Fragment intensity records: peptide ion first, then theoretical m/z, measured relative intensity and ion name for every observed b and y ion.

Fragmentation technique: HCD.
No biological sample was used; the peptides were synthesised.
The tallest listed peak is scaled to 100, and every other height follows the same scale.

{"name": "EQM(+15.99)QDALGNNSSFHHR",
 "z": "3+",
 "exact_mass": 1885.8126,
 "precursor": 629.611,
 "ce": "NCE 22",
 "mzs": [175.119, 258.108, 312.178, 342.172, 385.688, 405.144, 442.710, 449.237, 499.731, 528.242, 584.784, 620.302, 677.816, 683.337, 741.845, 770.369, 815.363],
 "intensities": [3, 13, 3, 2, 5, 3, 5, 2, 8, 100, 52, 79, 90, 2, 81, 3, 71],
 "assignment": ["y1", "b2", "y2", "y5 2+", "y6 2+", "b3", "y7 2+", "y3", "y8 2+", "y9 2+", "y10 2+", "y11 2+", "y12 2+", "y5", "y13 2+", "y6", "y14 2+"]}

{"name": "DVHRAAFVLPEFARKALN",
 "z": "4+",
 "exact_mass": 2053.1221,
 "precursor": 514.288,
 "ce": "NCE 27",
 "mzs": [133.061, 215.103, 254.635, 290.154, 325.672, 349.198, 399.206, 410.245, 448.741, 505.283, 523.293, 568.330, 579.835, 614.016, 629.369, 650.337, 702.904, 797.405, 896.474, 1045.579],
 "intensities": [24, 10, 5, 10, 29, 5, 33, 14, 38, 29, 100, 14, 38, 90, 19, 14, 14, 10, 10, 5],
 "assignment": ["y1", "b2", "b4 2+", "b5 2+", "b6 2+", "y9 3+", "b7 2+", "y7 2+", "b8 2+", "b9 2+", "y9 2+", "y15 3+", "y10 2+", "y16 3+", "y11 2+", "b6", "y12 2+", "b7", "b8", "y9"]}

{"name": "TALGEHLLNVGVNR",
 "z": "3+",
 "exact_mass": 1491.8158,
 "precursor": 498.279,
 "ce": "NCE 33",
 "mzs": [173.092, 175.119, 272.664, 286.176, 289.162, 305.153, 343.198, 361.695, 388.230, 445.252, 511.299, 544.320, 575.820, 604.331, 609.299, 658.363, 660.873, 696.391, 722.383, 771.447, 835.467, 884.531, 949.510, 1021.590, 1207.654],
 "intensities": [74, 15, 2, 3, 16, 2, 1, 2, 13, 97, 50, 33, 4, 40, 11, 78, 83, 22, 9, 100, 6, 59, 9, 8, 3],
 "assignment": ["b2", "y1", "y5 2+", "b3", "y2", "b6 2+", "b4", "b7 2+", "y3", "y4", "y9 2+", "y5", "y10 2+", "y11 2+", "b6", "y6", "y12 2+", "y13 2+", "b7", "y7", "b8", "y8", "b9", "y9", "y11"]}

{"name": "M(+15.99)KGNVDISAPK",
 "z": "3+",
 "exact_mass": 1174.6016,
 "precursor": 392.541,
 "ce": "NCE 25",
 "mzs": [147.113, 244.166, 258.163, 273.639, 276.138, 315.203, 331.152, 402.235, 447.202, 514.790, 515.319, 546.270, 630.346, 661.297, 774.381],
 "intensities": [7, 83, 8, 3, 6, 22, 23, 100, 40, 2, 59, 20, 41, 61, 1],
 "assignment": ["y1", "y2", "y5 2+", "b5 2+", "b2", "y3", "b6 2+", "y4", "b4", "y10 2+", "y5", "b5", "y6", "b6", "b7"]}

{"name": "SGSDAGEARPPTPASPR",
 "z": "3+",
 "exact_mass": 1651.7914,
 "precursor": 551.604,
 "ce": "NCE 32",
 "mzs": [145.061, 232.093, 264.150, 347.120, 411.727, 418.157, 430.241, 489.778, 525.296, 527.294, 589.817, 618.328, 653.847, 711.360, 725.394, 754.876, 783.387, 822.447],
 "intensities": [13, 6, 3, 6, 5, 3, 1, 4, 33, 8, 15, 100, 57, 30, 1, 16, 6, 9],
 "assignment": ["b2", "b3", "y5 2+", "b4", "y8 2+", "b5", "y4", "y9 2+", "y10 2+", "y5", "y11 2+", "y12 2+", "y13 2+", "y14 2+", "y7", "y15 2+", "y16 2+", "y8"]}

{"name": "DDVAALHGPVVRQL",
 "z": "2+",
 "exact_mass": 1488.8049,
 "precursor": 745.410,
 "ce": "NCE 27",
 "mzs": [231.061, 260.160, 330.130, 401.167, 416.262, 453.269, 472.204, 509.811, 515.330, 545.330, 580.849, 585.288, 615.833, 630.383, 679.862, 687.896, 711.451, 722.347, 768.473, 779.368, 905.532, 975.489, 1018.616, 1074.558, 1089.653, 1160.690],
 "intensities": [4, 1, 19, 22, 10, 37, 42, 14, 5, 14, 21, 18, 8, 35, 9, 13, 30, 29, 100, 14, 74, 4, 22, 5, 13, 8],
 "assignment": ["b2", "y2", "b3", "b4", "y3", "y8 2+", "b5", "y9 2+", "y4", "y10 2+", "y11 2+", "b6", "b12 2+", "y12 2+", "b13 2+", "y13 2+", "y6", "b7", "y7", "b8", "y8", "b10", "y9", "b11", "y10", "y11"]}

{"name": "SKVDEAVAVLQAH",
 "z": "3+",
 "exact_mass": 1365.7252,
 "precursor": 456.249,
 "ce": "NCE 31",
 "mzs": [156.077, 216.134, 227.114, 234.632, 280.140, 284.166, 315.203, 315.658, 319.685, 355.172, 365.193, 400.711, 430.230, 450.245, 468.257, 469.259, 559.272, 567.325, 630.309, 638.362, 640.354, 729.378, 737.430, 800.415, 899.483],
 "intensities": [81, 8, 57, 8, 2, 8, 5, 6, 2, 29, 4, 2, 9, 4, 100, 22, 17, 42, 90, 62, 2, 38, 5, 30, 6],
 "assignment": ["y1", "b2", "y2", "y4 2+", "b5 2+", "y5 2+", "b3", "b6 2+", "y6 2+", "y3", "b7 2+", "b8 2+", "b4", "b9 2+", "y4", "y9 2+", "b5", "y5", "b6", "y6", "y12 2+", "b7", "y7", "b8", "b9"]}

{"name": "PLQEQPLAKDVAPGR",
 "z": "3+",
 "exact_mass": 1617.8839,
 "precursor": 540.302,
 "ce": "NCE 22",
 "mzs": [211.144, 329.193, 339.203, 371.714, 400.230, 407.233, 468.245, 499.299, 512.301, 560.803, 576.330, 596.304, 610.338, 614.326, 640.852, 704.881, 742.421, 761.423, 806.441, 813.458, 877.478, 1023.595],
 "intensities": [24, 5, 10, 6, 8, 3, 4, 5, 13, 15, 9, 8, 5, 14, 28, 100, 3, 29, 3, 3, 7, 1],
 "assignment": ["b2", "y3", "b3", "y7 2+", "y4", "y8 2+", "b4", "y5", "y10 2+", "b10 2+", "y11 2+", "b5", "b11 2+", "y6", "y12 2+", "y13 2+", "y7", "y14 2+", "b7", "y8", "b8", "y10"]}

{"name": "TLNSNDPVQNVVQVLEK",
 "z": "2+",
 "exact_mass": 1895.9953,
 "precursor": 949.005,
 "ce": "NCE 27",
 "mzs": [147.113, 215.139, 276.155, 329.182, 389.239, 416.214, 488.308, 530.257, 616.366, 626.867, 645.284, 684.380, 715.435, 741.402, 784.918, 814.503, 841.405, 841.939, 898.481, 928.546, 969.464, 1056.605, 1083.506, 1155.673, 1182.575, 1252.726, 1281.643, 1367.753, 1409.702, 1481.796, 1508.770, 1568.828, 1682.871],
 "intensities": [8, 14, 15, 12, 40, 8, 20, 4, 29, 18, 32, 5, 26, 3, 6, 12, 6, 20, 3, 29, 6, 28, 3, 6, 7, 100, 4, 24, 3, 13, 3, 12, 4],
 "assignment": ["y1", "b2", "y2", "b3", "y3", "b4", "y4", "b5", "y5", "y11 2+", "b6", "y12 2+", "y6", "y13 2+", "y14 2+", "y7", "b8", "y15 2+", "y16 2+", "y8", "b9", "y9", "b10", "y10", "b11", "y11", "b12", "y12", "b13", "y13", "b14", "y14", "y15"]}

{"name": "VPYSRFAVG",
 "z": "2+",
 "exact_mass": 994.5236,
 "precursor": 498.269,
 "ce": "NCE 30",
 "mzs": [175.108, 197.128, 411.219, 448.735, 460.753, 549.314, 636.346, 799.410, 821.430, 896.462],
 "intensities": [6, 7, 24, 100, 2, 1, 19, 36, 7, 23],
 "assignment": ["y2", "b2", "b7 2+", "y8 2+", "b8 2+", "y5", "y6", "y7", "b7", "y8"]}

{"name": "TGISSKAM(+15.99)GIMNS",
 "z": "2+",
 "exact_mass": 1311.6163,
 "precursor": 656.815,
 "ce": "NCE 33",
 "mzs": [106.050, 159.076, 220.093, 272.160, 351.133, 359.193, 574.320, 645.357, 792.392, 849.413, 867.406, 954.438, 962.498, 1041.470, 1093.538],
 "intensities": [11, 55, 100, 60, 62, 36, 15, 32, 21, 60, 26, 38, 92, 62, 23],
 "assignment": ["y1", "b2", "y2", "b3", "y3", "b4", "b6", "b7", "b8", "b9", "y8", "y9", "b10", "y10", "b11"]}

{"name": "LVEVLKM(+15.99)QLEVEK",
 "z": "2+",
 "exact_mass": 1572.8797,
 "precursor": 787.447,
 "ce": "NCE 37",
 "mzs": [147.113, 213.160, 276.155, 342.202, 375.224, 441.271, 504.266, 510.773, 554.355, 617.350, 681.371, 745.409, 892.444, 957.544, 1020.539, 1070.628, 1133.623, 1298.739],
 "intensities": [37, 100, 26, 100, 19, 26, 15, 3, 5, 14, 12, 16, 14, 15, 13, 6, 13, 4],
 "assignment": ["y1", "b2", "y2", "b3", "y3", "b4", "y4", "y8 2+", "b5", "y5", "y11 2+", "y6", "y7", "b8", "y8", "b9", "y9", "b11"]}

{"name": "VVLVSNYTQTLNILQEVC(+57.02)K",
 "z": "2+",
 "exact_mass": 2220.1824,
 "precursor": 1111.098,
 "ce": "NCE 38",
 "mzs": [147.113, 199.144, 307.143, 312.228, 406.212, 411.297, 498.329, 535.254, 663.313, 775.435, 776.397, 889.481, 1003.524, 1004.541, 1116.608, 1217.656, 1218.673, 1345.714, 1446.762, 1609.825],
 "intensities": [5, 100, 47, 62, 19, 6, 1, 19, 19, 3, 30, 9, 14, 4, 7, 7, 2, 3, 5, 1],
 "assignment": ["y1", "b2", "y2", "b3", "y3", "b4", "b5", "y4", "y5", "b7", "y6", "y7", "y8", "b9", "y9", "y10", "b11", "y11", "y12", "y13"]}

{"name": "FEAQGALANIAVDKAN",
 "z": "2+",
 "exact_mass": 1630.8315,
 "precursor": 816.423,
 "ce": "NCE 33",
 "mzs": [133.061, 204.098, 277.118, 332.193, 348.155, 447.220, 476.214, 533.235, 546.288, 604.273, 617.325, 642.849, 678.367, 717.357, 730.409, 788.394, 844.452, 902.437, 915.489, 1015.521, 1028.573, 1086.558, 1099.611, 1156.632, 1284.691, 1355.728],
 "intensities": [5, 4, 100, 23, 34, 46, 11, 5, 22, 8, 37, 1, 1, 5, 10, 3, 20, 3, 27, 4, 20, 1, 7, 33, 5, 9],
 "assignment": ["y1", "y2", "b2", "y3", "b3", "y4", "b4", "b5", "y5", "b6", "y6", "y13 2+", "y14 2+", "b7", "y7", "b8", "y8", "b9", "y9", "b10", "y10", "b11", "y11", "y12", "y13", "y14"]}